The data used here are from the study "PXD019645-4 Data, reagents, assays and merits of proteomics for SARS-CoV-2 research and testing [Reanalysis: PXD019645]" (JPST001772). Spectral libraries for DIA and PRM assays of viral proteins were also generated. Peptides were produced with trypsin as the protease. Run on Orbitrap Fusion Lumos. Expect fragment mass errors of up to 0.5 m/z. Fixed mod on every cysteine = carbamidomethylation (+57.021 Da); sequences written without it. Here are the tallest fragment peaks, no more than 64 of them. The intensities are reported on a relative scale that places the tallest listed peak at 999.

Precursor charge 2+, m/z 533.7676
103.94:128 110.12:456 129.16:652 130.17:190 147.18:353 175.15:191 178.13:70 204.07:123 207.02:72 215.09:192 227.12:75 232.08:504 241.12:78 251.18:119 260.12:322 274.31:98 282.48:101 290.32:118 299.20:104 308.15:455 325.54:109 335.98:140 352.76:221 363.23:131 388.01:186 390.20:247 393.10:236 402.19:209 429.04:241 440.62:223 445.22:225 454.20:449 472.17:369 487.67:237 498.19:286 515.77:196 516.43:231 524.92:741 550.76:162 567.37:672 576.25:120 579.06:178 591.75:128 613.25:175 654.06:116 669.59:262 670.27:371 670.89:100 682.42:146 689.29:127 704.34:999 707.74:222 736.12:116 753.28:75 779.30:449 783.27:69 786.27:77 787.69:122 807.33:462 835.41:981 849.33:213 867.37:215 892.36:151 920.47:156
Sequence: ACMHLGHLK
Estimated probability: 99%
PTMs: only the fixed ones
Mass error: -0.5 ppm
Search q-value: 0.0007
Measured neutral mass: 1065.521 Da
Fragment annotation:
103.94	imm(M)
110.12	imm(H)
129.16	y1-H2O+
147.18	y1+
204.07	a2+
232.08	b2+
260.12	y2+
352.76	y6++
363.23	b3+
454.20	y4+
498.19	y8++
524.92	precursor-H2O++
567.37	y5+
613.25	b5+
670.27	b6+
704.34	y6+
807.33	b7+
835.41	y7+
920.47	b8+